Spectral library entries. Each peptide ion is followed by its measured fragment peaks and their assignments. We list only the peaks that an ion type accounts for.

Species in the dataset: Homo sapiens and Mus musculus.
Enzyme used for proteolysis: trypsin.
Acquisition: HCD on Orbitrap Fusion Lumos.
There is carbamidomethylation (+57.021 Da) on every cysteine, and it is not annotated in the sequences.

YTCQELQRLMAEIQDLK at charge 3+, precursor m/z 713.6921
147.113	10	y1
237.124	37	a2
244.093	4	int. QD
260.197	26	y2
262.086	4	int. TC
265.119	17	b2
289.097	6	int. CQ
357.177	5	int. IQD
375.224	8	y3
407.139	9	b3-H2O
503.284	7	y4
540.251	9	b8(2+)
608.840	9	y10(2+)
616.367	10	y5
625.654	6	y15(3+)
625.989	12	y15(3+) 13C
672.869	12	y11(2+)
707.689	5	precursor-H2O(3+)
708.022	11	precursor-NH3(3+)
729.410	17	y12(2+)
745.410	7	y6
793.933	23	y13(2+)
794.434	25	y13(2+) 13C
816.446	21	y7
849.451	9	y14-NH3(2+)
857.962	29	y14(2+)
858.462	34	y14(2+) 13C
937.977	70	y15(2+)
938.478	100	y15(2+) 13C
947.487	13	y8
979.492	3	y16-H2O(2+)
979.990	7	y16-NH3(2+)
988.501	30	y16(2+)
989.002	49	y16(2+) 13C
P(correct): 99%

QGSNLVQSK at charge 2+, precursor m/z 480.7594
147.113	61	y1
168.077	13	b2-H2O
186.088	19	b2
216.134	16	y2-H2O
228.134	25	int. NL
234.145	93	y2
344.194	31	y3-H2O
345.177	48	y3-NH3
362.204	58	y3
370.136	42	b4-NH3
461.272	98	y4
471.754	89	precursor-H2O(2+)
472.256	100	precursor-H2O(2+) 13C
483.220	60	b5-NH3
574.357	26	y5
581.305	30	b6-H2O
688.397	17	y6
709.365	16	b7-H2O
775.428	19	y7
832.453	31	y8
P(correct): 99%